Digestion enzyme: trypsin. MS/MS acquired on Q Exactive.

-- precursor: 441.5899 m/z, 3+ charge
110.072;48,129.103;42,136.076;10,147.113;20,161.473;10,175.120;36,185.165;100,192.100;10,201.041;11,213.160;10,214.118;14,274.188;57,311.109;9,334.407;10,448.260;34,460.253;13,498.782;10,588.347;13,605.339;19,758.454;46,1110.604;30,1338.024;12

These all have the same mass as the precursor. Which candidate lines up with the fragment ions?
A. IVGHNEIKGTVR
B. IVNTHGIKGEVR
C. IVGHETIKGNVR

The answer is B. Ion types: b and y; matched: 5 for A, 10 for B and 5 for C.

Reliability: 99%
Interpreted peaks:
ion	m/z
a2	185.165
y2	274.188
Imm-H	110.072
y7	758.454
y1	175.120
y8++	448.260
y10	1110.604
y11++	605.339
int(VN)	214.118
y5	588.347
y4	460.253
b2	213.160
y9++	498.782